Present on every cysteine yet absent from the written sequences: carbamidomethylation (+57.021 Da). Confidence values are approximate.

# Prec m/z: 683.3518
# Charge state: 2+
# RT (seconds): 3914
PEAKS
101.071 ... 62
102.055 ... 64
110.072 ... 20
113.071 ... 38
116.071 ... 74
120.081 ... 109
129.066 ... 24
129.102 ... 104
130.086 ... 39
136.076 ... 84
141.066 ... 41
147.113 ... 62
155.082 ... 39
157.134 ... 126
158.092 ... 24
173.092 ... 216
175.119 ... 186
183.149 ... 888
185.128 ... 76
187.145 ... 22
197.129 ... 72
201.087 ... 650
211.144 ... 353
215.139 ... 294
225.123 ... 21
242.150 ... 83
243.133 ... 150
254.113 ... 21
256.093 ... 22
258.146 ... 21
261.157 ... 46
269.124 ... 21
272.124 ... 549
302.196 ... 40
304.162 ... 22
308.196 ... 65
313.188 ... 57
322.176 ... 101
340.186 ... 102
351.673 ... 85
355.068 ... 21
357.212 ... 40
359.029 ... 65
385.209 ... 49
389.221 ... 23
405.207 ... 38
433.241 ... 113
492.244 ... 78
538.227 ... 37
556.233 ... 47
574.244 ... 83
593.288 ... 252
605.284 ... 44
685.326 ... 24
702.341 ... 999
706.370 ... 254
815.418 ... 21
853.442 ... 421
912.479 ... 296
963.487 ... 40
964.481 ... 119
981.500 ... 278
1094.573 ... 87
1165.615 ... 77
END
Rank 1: AEALQFLTSTER - 0.99
Modifications: none; Calculated monoisotopic mass: 1364.6936 Da; Precursor error: -3.3 ppm; Explained intensity: 51%; Backbone bonds with an ion: 10 of 11; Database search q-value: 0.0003; Protein: Uncharacterized protein (PTTT1_LOCUS40719, A0A8J9SDX5); Protein positions: 395-406; Observed mass: 1364.689 Da; Order not shown by the fragments: A1-E2
Peak annotations: 101.071 immonium Q, 102.055 immonium E, 120.081 immonium F, 157.134 internal-AL-CO, 158.092 y1-NH3, 173.092 a2, 175.119 y1, 185.128 internal-AL, 187.145 internal-LT-CO, 197.129 internal-LT-H2O, 201.087 b2, 215.139 internal-LT, 242.150 internal-LQ, 254.113 b3-H2O, 272.124 b3, 304.162 y2, 313.188 internal-ALQ, 357.212 a4, 385.209 b4, 389.221 internal-LQF, 405.207 y3, 492.244 y4, 593.288 y5, 706.370 y6, 853.442 y7, 963.487 y8-H2O, 964.481 y8-NH3, 981.500 y8, 1094.573 y9, 1165.615 y10

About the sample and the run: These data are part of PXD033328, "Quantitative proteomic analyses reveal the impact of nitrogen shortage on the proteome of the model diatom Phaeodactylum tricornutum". Organism: Phaeodactylum tricornutum. Recorded for this sample: strain: Pt1 CCMP2561; material: cells; time: 7 days. The protease used was trypsin. Fragmentation: HCD; instrument: Q Exactive HF.